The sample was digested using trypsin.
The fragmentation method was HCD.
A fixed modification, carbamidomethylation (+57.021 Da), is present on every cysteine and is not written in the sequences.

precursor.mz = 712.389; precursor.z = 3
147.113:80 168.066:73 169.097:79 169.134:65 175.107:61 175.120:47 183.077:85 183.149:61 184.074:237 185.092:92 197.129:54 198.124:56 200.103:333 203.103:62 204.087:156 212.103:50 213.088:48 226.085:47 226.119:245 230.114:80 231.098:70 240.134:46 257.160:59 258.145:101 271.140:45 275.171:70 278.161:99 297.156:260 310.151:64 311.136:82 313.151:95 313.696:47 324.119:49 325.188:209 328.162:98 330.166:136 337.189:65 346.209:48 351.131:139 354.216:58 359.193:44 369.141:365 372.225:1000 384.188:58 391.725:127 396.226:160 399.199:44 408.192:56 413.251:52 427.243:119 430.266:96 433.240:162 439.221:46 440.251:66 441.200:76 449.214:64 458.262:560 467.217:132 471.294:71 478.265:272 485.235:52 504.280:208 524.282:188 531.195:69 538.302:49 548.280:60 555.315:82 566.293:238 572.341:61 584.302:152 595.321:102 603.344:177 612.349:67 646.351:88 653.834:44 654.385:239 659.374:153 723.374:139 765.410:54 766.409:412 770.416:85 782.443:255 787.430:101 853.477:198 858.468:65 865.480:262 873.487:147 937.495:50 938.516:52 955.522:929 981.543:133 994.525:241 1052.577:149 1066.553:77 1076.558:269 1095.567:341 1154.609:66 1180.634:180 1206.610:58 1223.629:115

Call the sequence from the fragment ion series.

With a charge of 3+, the precursor at m/z 712.389 amounts to 2134.145 Da as a neutral molecule.

y series, reading in from the C-terminus, initial value water plus a proton (19.018):
y1 147.113: +128.095 = K
y2 275.171: +128.058 = Q
y3 372.225: +97.054 = P
y4 471.294: +99.069 = V
y5 572.341: +101.047 = T
y6 659.374: +87.033 = S
y7 787.430: +128.056 = Q
y8 858.468: +71.038 = A
y9 955.522: +97.054 = P
y11 1154.609: +199.087 = a gap (could be A + Q, in either order)
The whole peptide (MH+) lies 980.54 above the last y ion, matching residues left unassigned

b-ion series, N-terminus onward, starting at 1.007 (a proton):
b? 359.193: +358.186 = residues left unassigned
b? 458.262: +99.069 = V
b? 555.315: +97.053 = P
b? 654.385: +99.070 = V
b? 782.443: +128.058 = Q
b? 853.477: +71.034 = A
b? 981.543: +128.066 = Q
b? 1052.577: +71.034 = A
b? 1180.634: +128.057 = Q

Reading, N- to C-terminus: [358.186 Da]VPVQAQAQPAQSTVPQK (unresolved stretches are given as masses).

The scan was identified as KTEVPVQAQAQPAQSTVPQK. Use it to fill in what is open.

KTE weighs 358.185, for the gap of 358.186.
Its calculated mass is 2134.138 Da, and the precursor gives 2134.145.

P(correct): 99%
Ions assigned: 147.11 = y1; 257.16 = y2-H2O; 258.15 = y2-NH3; 271.14 = int AQA; 275.17 = y2; 278.16 = b5^2; 297.16 = int AQP; 325.19 = int PVQ; 328.16 = int QAQ; 330.17 = int TEV; 354.22 = y3-H2O; 359.19 = b3; 372.23 = y3; 384.19 = int PAQS; 391.73 = b7^2; 396.23 = int PVQA; 399.20 = int QAQA; 427.24 = b8^2; 430.27 = a4; 440.25 = b4-H2O; 458.26 = b4; 471.29 = y4; 478.27 = y9^2; 485.24 = int PAQST; 524.28 = int PVQAQ; 555.32 = b5; 572.34 = y5; 584.30 = int PAQSTV; 595.32 = int PVQAQA; 654.39 = b6; 659.37 = y6; 765.41 = b7-NH3; 782.44 = b7; 787.43 = y7; 853.48 = b8; 858.47 = y8; 955.52 = y9; 981.54 = b9; 1052.58 = b10; 1066.55 = y10-NH3; 1154.61 = y11; 1180.63 = b11
Likely interfering peptide: TTQTEVYVASAQK (2+), giving 203.10 = b2; 346.21 = y3; 433.24 = y4; 504.28 = y5; 603.34 = y6; 766.41 = y7; 865.48 = y8; 994.53 = y9; 1095.57 = y10; 1223.63 = y11